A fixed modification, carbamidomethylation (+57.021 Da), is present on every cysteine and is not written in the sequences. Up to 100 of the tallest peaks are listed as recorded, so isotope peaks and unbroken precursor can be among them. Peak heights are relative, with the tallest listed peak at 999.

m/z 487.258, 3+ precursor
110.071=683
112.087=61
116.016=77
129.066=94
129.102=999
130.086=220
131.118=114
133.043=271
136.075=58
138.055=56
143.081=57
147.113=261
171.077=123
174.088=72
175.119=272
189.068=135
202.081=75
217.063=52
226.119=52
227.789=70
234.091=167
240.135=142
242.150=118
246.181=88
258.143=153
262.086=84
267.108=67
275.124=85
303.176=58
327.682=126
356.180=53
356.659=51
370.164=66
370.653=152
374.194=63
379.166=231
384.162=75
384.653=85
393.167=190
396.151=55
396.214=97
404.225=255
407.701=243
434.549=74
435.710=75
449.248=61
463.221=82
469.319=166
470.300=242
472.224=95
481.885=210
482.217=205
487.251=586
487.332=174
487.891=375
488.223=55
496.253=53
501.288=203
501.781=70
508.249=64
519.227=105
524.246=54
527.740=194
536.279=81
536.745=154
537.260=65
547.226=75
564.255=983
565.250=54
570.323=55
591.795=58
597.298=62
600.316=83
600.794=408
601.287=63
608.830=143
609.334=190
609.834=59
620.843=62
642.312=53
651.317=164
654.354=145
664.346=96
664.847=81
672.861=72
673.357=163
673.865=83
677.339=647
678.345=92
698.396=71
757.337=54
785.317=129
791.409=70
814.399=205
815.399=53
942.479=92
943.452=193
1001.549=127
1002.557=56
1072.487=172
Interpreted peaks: 110.07 [immonium H], 129.10 [y1-18], 130.09 [y1-17], 147.11 [y1], 174.09 [a2], 202.08 [b2], 258.14 [y2-18], 327.68 [y5^2], 396.21 [y6^2], 449.25 [y11^3], 501.29 [y8^2], 536.28 [b9^2], 620.84 [y10-18^2], 654.35 [y5], 664.35 [y11-18^2], 664.85 [y11-18^2 13C], 673.36 [y11^2], 673.87 [y11^2 13C], 791.41 [y6], 1001.55 [y8], 1002.56 [y8 13C]
Ranking:
- NSEKPLHHQLEK, 0.99
PTMs: none
Chemical formula: C63H102N20O20
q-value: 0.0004
Protein's organism: Mus musculus
Order not fixed by the main ion series: E3-K4, P5-L6, H8-Q9, L10-E11
Likely also present: CTKEEHLCTQR, charge 3, m/z 487.89; its peaks: 175.12 [y1], 262.09 [b2], 303.18 [y2], 404.23 [y3], 564.26 [y4], 677.34 [y5], 814.40 [y6], 1072.49 [y8]

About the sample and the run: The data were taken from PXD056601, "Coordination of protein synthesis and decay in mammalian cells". This one is from Mus musculus. Peptides were produced with trypsin as the protease. Setup: Orbitrap Exploris 480, HCD.